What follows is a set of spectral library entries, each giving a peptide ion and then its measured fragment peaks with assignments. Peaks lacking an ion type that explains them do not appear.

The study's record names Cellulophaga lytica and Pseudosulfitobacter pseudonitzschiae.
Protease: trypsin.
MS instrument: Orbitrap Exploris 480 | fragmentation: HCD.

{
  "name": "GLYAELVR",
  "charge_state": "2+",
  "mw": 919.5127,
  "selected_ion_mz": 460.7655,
  "ms2": {"136.076": [837, "imm. Y"], "143.118": [593, "a2"], "171.113": [145, "b2"], "175.119": [134, "y1"], "201.087": [16, "internal AE"], "207.113": [136, "internal YA-CO"], "213.159": [11, "internal LV"], "235.108": [98, "internal YA"], "243.134": [10, "internal EL"], "257.161": [31, "y2-NH3"], "274.188": [52, "y2"], "314.171": [18, "internal AEL"], "334.176": [74, "b3"], "364.150": [43, "internal YAE"], "370.244": [16, "y3-NH3"], "375.711": [49, "y6^2+"], "387.272": [165, "y3"], "451.762": [47, "p-H2O^2+"], "477.235": [20, "internal LYAE"], "498.302": [35, "y4-H2O"], "516.314": [508, "y4"], "569.335": [20, "y5-H2O"], "570.327": [15, "y5-NH3"], "587.351": [964, "y5"], "732.401": [12, "y6-H2O"], "733.386": [20, "y6-NH3"], "750.415": [999, "y6"]}
}
Est. probability: 99%

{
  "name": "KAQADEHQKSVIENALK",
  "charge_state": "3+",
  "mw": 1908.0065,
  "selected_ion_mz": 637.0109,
  "ms2": {"101.071": [106, "imm. Q"], "110.072": [151, "imm. H"], "129.102": [999, "y1-H2O"], "130.086": [182, "y1-NH3"], "147.113": [433, "y1"], "200.139": [98, "b2"], "260.198": [157, "y2"], "390.688": [82, "b7^2+"], "445.278": [101, "y4"], "454.713": [219, "b8^2+"], "510.248": [102, "b9-NH3^2+"], "514.266": [171, "b5"], "518.762": [193, "b9^2+"], "556.328": [135, "y10-H2O^2+"], "556.822": [110, "y10-NH3^2+"], "562.280": [123, "b10^2+"], "574.319": [74, "y5"], "631.006": [151, "p-H2O^3+"], "631.336": [642, "p-NH3^3+"], "633.864": [160, "y11^2+"], "643.305": [106, "b6"], "668.356": [109, "b12^2+"], "687.409": [109, "y6"], "698.390": [165, "y12^2+"], "780.357": [311, "b7"], "781.378": [115, "b14-NH3^2+"], "791.416": [275, "y14^2+"], "816.419": [87, "b15-H2O^2+"], "816.904": [123, "b15-NH3^2+"], "825.412": [304, "b15^2+"], "846.442": [90, "y15-H2O^2+"], "846.942": [189, "y15-NH3^2+"], "855.454": [222, "y15^2+"], "873.506": [484, "y8"], "881.961": [145, "b16^2+"], "882.451": [134, "y16-NH3^2+"], "890.964": [748, "y16^2+"], "908.427": [128, "b8"], "1001.603": [269, "y9"]}
}
Est. probability: 99%

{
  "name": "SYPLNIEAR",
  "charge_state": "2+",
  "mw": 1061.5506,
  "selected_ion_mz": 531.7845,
  "ms2": {"136.076": [141, "imm. Y"], "175.119": [25, "y1"], "183.149": [296, "internal PL-CO"], "211.144": [147, "internal PL"], "223.108": [798, "a2"], "228.135": [13, "internal LN"], "246.156": [103, "y2"], "251.103": [90, "b2"], "325.187": [89, "internal PLN"], "348.156": [22, "b3"], "357.180": [11, "internal NIE"], "375.200": [69, "y3"], "398.222": [63, "y7-NH3^2+"], "406.735": [772, "y7^2+"], "438.274": [19, "internal PLNI"], "488.283": [111, "y4"], "567.314": [24, "internal PLNIE"], "585.295": [31, "y5-NH3"], "602.326": [691, "y5"], "715.410": [365, "y6"], "795.437": [33, "y7-NH3"], "812.464": [999, "y7"]}
}
Est. probability: 99%

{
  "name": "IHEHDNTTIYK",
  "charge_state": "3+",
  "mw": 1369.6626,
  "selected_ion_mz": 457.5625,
  "ms2": {"110.071": [460, "imm. H"], "129.102": [999, "y1-H2O"], "130.086": [663, "y1-NH3"], "136.076": [856, "imm. Y"], "147.113": [944, "y1"], "251.150": [249, "b2"], "310.176": [601, "y2"], "316.645": [193, "b5^2+"], "373.663": [183, "b6^2+"], "415.186": [161, "b7-H2O^2+"], "419.866": [450, "y10^3+"], "423.260": [161, "y3"], "451.891": [119, "p-NH3^3+"], "465.709": [318, "b8-H2O^2+"], "524.307": [206, "y4"], "551.763": [163, "y9-H2O^2+"], "620.789": [150, "y10-NH3^2+"], "625.359": [137, "y5"], "629.298": [440, "y10^2+"], "854.422": [147, "y7"], "930.412": [238, "b8-H2O"], "948.424": [160, "b8"], "991.483": [193, "y8"]}
}
Est. probability: 99%

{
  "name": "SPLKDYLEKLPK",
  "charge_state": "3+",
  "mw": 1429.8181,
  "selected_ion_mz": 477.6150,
  "ms2": {"102.055": [92, "imm. E"], "129.102": [893, "y1-H2O"], "130.086": [152, "y1-NH3"], "136.076": [174, "imm. Y"], "147.113": [269, "y1"], "157.097": [452, "a2"], "183.149": [116, "internal PL-CO"], "185.092": [256, "b2"], "211.144": [79, "internal PL"], "226.155": [205, "y2-H2O"], "242.187": [84, "internal LK"], "244.166": [651, "y2"], "371.229": [106, "internal LEK"], "445.770": [165, "y7^2+"], "448.603": [999, "y11^3+"], "471.610": [167, "p-H2O^3+"], "485.346": [186, "y4"], "494.282": [65, "y8-H2O^2+"], "503.285": [68, "y8^2+"], "541.299": [164, "b5"], "567.332": [432, "y9^2+"], "585.334": [132, "b10-H2O^2+"], "594.338": [108, "b10^2+"], "596.378": [108, "y5-H2O"], "614.388": [484, "y5"], "623.876": [478, "y10^2+"], "642.861": [74, "b11^2+"], "672.401": [235, "y11^2+"], "676.368": [80, "a6"], "704.359": [304, "b6"], "727.477": [110, "y6"], "817.449": [106, "b7"], "946.491": [106, "b8"], "1005.566": [220, "y8"]}
}
Est. probability: 99%